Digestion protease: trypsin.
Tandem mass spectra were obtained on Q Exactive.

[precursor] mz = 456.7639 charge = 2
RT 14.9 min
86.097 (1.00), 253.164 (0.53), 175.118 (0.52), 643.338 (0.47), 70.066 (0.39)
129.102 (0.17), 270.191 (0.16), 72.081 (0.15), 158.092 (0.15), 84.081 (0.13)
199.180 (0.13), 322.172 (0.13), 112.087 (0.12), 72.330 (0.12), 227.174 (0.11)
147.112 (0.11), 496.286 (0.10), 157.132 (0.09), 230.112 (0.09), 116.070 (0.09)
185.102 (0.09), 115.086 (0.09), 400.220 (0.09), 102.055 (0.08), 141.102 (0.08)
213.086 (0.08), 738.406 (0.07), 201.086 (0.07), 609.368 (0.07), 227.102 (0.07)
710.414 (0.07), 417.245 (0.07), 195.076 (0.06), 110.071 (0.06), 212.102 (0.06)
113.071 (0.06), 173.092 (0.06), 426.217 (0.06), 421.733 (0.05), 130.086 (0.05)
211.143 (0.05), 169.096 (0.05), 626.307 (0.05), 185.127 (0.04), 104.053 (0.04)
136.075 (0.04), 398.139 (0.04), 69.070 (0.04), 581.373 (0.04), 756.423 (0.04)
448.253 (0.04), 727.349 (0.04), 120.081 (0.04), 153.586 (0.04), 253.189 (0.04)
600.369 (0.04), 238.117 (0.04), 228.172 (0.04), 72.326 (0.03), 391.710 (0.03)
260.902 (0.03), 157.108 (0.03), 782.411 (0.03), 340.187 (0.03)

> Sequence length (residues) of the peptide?
7 residues in total.

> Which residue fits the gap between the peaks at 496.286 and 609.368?
Gap: 113.082 | Match: leucine or isoleucine (L/I) | Residue mass: 113.084

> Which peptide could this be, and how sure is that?
IRPELER - near certain, 99%

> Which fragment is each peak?
Imm-P at 70.07, Imm-L/I at 86.10, Imm-E at 102.06, Imm-R-NH3 at 112.09, y1-H2O at 157.11, y1-NH3 at 158.09, y1 at 175.12, int PE at 227.10, b2-NH3 at 253.16, b2 at 270.19, y5++ at 322.17, int PEL at 340.19, y6-NH3++ at 391.71, y6++ at 400.22, y3 at 417.25, precursor-NH3++ at 448.25, b4 at 496.29, a5 at 581.37, b5 at 609.37, y5-NH3 at 626.31, y5 at 643.34, a6 at 710.41, b6 at 738.41, y6-NH3 at 782.41